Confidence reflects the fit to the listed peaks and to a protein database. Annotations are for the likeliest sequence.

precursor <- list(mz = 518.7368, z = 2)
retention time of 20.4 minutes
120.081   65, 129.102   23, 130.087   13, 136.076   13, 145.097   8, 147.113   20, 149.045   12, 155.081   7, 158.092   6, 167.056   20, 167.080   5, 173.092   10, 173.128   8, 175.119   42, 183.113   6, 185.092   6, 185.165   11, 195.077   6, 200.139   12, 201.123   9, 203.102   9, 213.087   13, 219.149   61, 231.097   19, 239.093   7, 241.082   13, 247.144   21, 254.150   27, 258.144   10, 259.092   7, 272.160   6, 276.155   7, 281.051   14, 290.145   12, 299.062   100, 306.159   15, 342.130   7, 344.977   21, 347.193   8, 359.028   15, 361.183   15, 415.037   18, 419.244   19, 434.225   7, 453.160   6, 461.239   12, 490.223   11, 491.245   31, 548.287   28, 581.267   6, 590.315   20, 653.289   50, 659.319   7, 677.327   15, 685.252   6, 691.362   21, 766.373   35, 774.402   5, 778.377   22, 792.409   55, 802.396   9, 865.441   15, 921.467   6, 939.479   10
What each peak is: y1 = 175.119, y2 = 306.159, y3 = 419.244, y4 = 548.287, y5 = 677.327, y6 = 778.377, b2 = 259.092, y1-17 = 158.092, y5-18 = 659.319, b2-18 = 241.082, b3-18 = 342.130, a2 = 231.097
Proposed peptide: EETEELMR (99%)
Chemical formula: C41H69N11O18S | Backbone bonds with an ion: 6 of 7 | Stretches of unproven order: none

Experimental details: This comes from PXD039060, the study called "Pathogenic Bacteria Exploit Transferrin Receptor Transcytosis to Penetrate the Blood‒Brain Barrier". Sample from Homo sapiens. Enzyme used for proteolysis: trypsin. Acquired on Q Exactive HF with HCD.